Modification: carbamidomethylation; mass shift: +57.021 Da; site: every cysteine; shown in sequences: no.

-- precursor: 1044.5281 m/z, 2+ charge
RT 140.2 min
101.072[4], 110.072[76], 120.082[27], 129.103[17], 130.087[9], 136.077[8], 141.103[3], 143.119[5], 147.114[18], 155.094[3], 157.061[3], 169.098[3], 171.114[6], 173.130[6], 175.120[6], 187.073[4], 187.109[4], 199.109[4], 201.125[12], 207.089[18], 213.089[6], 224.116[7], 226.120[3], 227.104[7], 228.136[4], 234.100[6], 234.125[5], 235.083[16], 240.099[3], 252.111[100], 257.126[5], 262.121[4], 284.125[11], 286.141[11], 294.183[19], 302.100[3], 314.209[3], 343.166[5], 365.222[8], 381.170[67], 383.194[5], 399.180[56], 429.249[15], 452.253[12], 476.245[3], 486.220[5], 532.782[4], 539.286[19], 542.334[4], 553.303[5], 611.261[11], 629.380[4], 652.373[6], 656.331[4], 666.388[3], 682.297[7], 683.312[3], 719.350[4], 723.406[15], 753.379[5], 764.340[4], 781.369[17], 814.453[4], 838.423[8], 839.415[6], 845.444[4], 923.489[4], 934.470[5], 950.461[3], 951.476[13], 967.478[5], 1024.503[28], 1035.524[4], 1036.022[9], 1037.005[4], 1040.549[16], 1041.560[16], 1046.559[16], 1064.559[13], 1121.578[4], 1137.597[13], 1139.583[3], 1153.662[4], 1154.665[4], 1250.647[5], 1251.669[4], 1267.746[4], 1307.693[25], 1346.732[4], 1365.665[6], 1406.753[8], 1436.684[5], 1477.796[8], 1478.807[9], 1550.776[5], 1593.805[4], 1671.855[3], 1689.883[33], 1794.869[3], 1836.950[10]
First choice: HNFPDAVGLIGEDALSSAFK (secure, 99%)
Modifications: none | Monoisotopic mass: 2087.0324 Da | Precursor error: +4.4 ppm | Intensity explained: 79% | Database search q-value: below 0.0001 | Species: Candida albicans | Neutral mass: 2087.042 Da | Order not fixed by the main ion series: H1-N2, P4-D5, G8-L9, E12-D13
Annotation:
m/z 110.07: immonium H
m/z 120.08: immonium F
m/z 129.10: y1-H2O
m/z 130.09: y1-NH3
m/z 143.12: internal AV-CO
m/z 147.11: y1
m/z 171.11: internal AV
m/z 173.13: internal LS-CO
m/z 187.07: internal DA
m/z 201.13: internal LS
m/z 213.09: internal PD
m/z 224.12: a2
m/z 228.14: internal AVG
m/z 234.10: b2-H2O
m/z 234.13: internal NF-CO
m/z 235.08: b2-NH3
m/z 252.11: b2
m/z 262.12: internal NF
m/z 284.13: internal PDA
m/z 286.14: internal DAV
m/z 294.18: y2
m/z 302.10: internal GED
m/z 343.17: internal DAVG
m/z 365.22: y3
m/z 381.17: b3-H2O
m/z 383.19: internal PDAV
m/z 399.18: b3
m/z 452.25: y4
m/z 532.78: b10^2
m/z 539.29: y5
m/z 553.30: internal PDAVGL
m/z 611.26: b5
m/z 652.37: y6
m/z 682.30: b6
m/z 723.41: y7
m/z 764.34: b7-NH3
m/z 781.37: b7
m/z 845.44: y17^2
m/z 950.46: y9-NH3
m/z 951.48: b9
m/z 967.48: y9
m/z 1024.50: y10
m/z 1035.52: prec-H2O^2
m/z 1036.02: prec-NH3^2
m/z 1046.56: b10-H2O
m/z 1064.56: b10
m/z 1121.58: b11
m/z 1137.60: y11
m/z 1307.69: y13
m/z 1365.67: b13
m/z 1406.75: y14
m/z 1436.68: b14
m/z 1477.80: y15
m/z 1478.81: y15 M+1
m/z 1671.86: y17-H2O
m/z 1689.88: y17
m/z 1794.87: b18
m/z 1836.95: y18

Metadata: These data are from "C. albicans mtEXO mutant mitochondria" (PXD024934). The sample comes from Candida albicans. Conditions of this sample: material: isolated mitochondria; extract: FASP trypsin digest. Digested with trypsin. Spectra from LTQ Orbitrap Elite, fragmentation method HCD.